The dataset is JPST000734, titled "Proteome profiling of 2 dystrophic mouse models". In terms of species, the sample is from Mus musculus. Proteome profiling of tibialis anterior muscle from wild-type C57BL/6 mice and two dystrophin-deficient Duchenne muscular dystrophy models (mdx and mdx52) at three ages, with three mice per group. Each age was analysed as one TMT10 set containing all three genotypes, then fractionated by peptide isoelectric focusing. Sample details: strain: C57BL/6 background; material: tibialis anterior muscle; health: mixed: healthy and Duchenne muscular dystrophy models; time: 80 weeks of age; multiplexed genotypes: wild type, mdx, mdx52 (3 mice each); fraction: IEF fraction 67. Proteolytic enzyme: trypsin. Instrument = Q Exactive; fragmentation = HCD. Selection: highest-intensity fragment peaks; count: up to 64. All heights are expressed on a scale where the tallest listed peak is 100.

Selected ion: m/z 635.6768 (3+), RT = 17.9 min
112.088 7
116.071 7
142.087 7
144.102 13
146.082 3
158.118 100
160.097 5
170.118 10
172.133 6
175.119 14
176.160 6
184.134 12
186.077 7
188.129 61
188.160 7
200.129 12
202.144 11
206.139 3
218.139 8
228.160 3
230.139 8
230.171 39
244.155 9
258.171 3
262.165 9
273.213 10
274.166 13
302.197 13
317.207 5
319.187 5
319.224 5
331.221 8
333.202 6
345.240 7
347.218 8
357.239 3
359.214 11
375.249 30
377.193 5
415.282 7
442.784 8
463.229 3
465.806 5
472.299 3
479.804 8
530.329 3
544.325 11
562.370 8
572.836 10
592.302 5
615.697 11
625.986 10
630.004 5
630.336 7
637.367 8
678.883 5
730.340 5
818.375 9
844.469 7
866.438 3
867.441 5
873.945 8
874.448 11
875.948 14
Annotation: 175.119 y1 | 463.229 y4 | 818.375 y8 | 359.214 b1 | 472.299 b2 | 415.282 b3++ | 479.804 b4++ | 544.325 b5++ | 572.836 b6++ | 331.221 a1 | 630.004 parent-NH3+++ | 112.088 imm. R-NH3 | 230.171 cleaved tag | 630.336 parent-NH3+++ M+1
Proposed sequence: [TMT6plex]-ELK[TMT6plex]EEGPNSSSNR
Conf.: 90%
Modifications: a TMT 6/10/11-plex tag on the N-terminus and a TMT 6/10/11-plex tag on K3; Elemental formula: C73[13C]8H135N21[15N]2O29; Monoisotopic mass: 1904.0005 Da; Precursor mass error: +4.2 ppm; Cleavages seen: 8 of 12; Organism: Mus musculus; Observed mass: 1904.009 Da; Residues whose order the peaks leave open: P7-S9, S10-N12